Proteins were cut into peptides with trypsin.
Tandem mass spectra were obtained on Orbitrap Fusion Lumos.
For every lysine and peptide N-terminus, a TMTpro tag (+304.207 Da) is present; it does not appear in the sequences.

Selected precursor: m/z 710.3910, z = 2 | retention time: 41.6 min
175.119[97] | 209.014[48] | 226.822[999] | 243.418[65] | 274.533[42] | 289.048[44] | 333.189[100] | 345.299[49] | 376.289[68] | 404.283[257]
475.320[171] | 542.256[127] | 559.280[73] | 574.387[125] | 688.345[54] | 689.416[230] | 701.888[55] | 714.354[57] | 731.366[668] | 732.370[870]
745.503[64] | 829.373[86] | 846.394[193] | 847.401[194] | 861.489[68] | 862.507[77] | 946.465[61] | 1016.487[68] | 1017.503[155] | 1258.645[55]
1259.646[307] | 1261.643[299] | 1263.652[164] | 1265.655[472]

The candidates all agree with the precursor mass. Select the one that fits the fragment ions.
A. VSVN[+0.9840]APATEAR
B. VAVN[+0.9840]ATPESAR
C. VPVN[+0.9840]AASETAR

Option B. In terms of matched b and y ions, the counts are 3 for A, 11 for B and 3 for C.

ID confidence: almost certain, 99%
Annotation: 175.119 = y1, 333.189 = y3, 376.289 = a1, 404.283 = b1, 475.320 = b2, 542.256 = y5-NH3, 559.280 = y5, 574.387 = b3, 689.416 = b4, 731.366 = y7, 829.373 = y8-NH3, 846.394 = y8, 847.401 = y8 13C, 861.489 = b6, 1016.487 = y10